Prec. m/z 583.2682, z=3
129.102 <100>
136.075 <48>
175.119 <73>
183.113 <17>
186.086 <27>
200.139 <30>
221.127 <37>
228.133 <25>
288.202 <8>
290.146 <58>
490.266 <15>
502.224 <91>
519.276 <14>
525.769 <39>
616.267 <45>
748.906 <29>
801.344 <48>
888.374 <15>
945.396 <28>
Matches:
1) QVYVANQGSGQNPDDR (99%)
Mods: none | Molecular formula: C71H110N24O28 | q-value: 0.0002 | Protein's organism: Pseudomonas putida | Measured neutral mass: 1746.783 Da | Order taken from the database: Q1-V2, Y3-V4, A5-Q7, G10-Q11, P13-D14
Peak identities: 136.075 imm. Y, 175.119 y1, 186.086 int. AN, 200.139 a2, 228.133 b2, 290.146 y2, 490.266 b4, 502.224 y4, 616.267 y5, 801.344 y7, 888.374 y8, 945.396 y9

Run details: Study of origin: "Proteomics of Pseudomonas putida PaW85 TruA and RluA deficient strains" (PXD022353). Organism of origin: Pseudomonas putida KT2440. Experimental condition: strain: PaW85 (KT2440 isogenic); material: whole cells; genotype: rluA deletion; medium: M9 glucose + casamino acids; time: mid-log phase. The proteins underwent trypsin digestion. What were the spectra measured on? LTQ Orbitrap XL.